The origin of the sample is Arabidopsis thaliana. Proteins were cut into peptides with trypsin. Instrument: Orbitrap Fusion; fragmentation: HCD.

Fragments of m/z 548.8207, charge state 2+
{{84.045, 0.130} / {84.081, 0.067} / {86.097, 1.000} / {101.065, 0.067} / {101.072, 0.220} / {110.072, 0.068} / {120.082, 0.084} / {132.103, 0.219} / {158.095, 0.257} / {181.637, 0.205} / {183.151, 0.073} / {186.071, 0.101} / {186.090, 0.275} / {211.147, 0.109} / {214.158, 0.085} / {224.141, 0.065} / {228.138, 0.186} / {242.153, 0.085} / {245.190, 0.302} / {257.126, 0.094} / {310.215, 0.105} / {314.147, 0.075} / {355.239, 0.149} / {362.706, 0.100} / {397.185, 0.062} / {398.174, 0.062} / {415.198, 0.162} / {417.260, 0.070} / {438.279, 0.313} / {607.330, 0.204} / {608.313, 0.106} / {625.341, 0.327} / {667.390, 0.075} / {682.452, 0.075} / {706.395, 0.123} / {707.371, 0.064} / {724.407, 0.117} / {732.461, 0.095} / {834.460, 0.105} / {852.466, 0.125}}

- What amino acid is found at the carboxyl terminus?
  Residue: leucine or isoleucine (L/I).

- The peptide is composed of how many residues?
  Number of residues: 11.

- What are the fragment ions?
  [(132.10, "y1"), (245.19, "y2"), (682.45, "y6"), (186.09, "b2"), (257.13, "b3"), (314.15, "b4"), (415.20, "b5"), (625.34, "b7"), (724.41, "b8"), (852.47, "b9"), (355.24, "y3-H2O"), (397.19, "b5-H2O"), (398.17, "b5-NH3"), (607.33, "b7-H2O"), (608.31, "b7-NH3"), (706.40, "b8-H2O"), (707.37, "b8-NH3"), (834.46, "b9-H2O"), (158.10, "a2"), (183.15, "int(PL-CO)"), (211.15, "int(PL)"), (214.16, "int(QI-CO)"), (228.14, "int(VQ)"), (242.15, "int(QI)"), (310.22, "int(PLV)"), (438.28, "int(PLVQ)"), (84.05, "Q-NH3 immonium"), (86.10, "L/I immonium"), (101.07, "Q immonium")]

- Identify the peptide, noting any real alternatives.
  NAAGTPLVQIL
Certainty: 0.99

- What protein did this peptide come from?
  DNA gyrase subunit A, chloroplastic/mitochondrial (GYRA, Q9CAF6), residues 675 to 685 (other genes whose proteins hold it: 1).

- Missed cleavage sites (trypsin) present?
  No missed cleavages.